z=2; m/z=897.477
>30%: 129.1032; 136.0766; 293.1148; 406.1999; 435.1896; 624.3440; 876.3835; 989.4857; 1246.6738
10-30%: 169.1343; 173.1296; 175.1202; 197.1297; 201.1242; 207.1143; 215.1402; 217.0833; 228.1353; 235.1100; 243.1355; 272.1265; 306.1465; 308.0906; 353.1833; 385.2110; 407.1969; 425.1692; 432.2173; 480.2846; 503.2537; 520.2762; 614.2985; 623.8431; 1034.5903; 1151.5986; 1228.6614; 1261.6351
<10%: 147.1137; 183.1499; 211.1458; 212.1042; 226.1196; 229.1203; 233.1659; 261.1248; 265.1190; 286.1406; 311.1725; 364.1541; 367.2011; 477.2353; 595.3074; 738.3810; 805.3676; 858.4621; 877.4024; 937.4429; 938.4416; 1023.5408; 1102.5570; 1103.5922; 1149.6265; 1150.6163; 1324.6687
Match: AAYELPDGVEFLVGSVK, probability 90%
Mods: none
Molecular formula: C83H128N18O26
Theoretical neutral mass: 1792.9247 Da
Share of listed intensity explained: 46%
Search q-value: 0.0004
Protein: Cuticular protein, putative (IscW_ISCW006422, B7PLC7)
Location: 58-74
Organism: Ixodes scapularis
Neutral mass: 1792.939 Da
Peak annotations: 147.11 -> y1 | 1034.59 -> y10 | 1149.63 -> y11 | 1246.67 -> y12 | 623.84 -> y12++ | 306.15 -> b3 | 435.19 -> b4 | 129.10 -> y1-H2O | 480.28 -> y9-H2O++ | 1228.66 -> y12-H2O | 407.20 -> a4 | 272.13 -> internal-DGV | 286.14 -> internal-GVE | 364.15 -> internal-AYE | 406.20 -> internal-YEL | 477.24 -> internal-AYEL | 503.25 -> internal-YELP | 136.08 -> imm Y | 624.34 -> y12++ 13C

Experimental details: The study's record names Ixodes scapularis and Oryctolagus cuniculus. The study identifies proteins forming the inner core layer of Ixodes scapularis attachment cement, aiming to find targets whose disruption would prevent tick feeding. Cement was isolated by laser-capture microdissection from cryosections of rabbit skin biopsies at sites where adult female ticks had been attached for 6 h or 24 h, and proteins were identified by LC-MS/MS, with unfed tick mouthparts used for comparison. The sample: extract: urea protein extract, trypsin digest. Digestion: trypsin. The spectra were recorded on Q Exactive HF.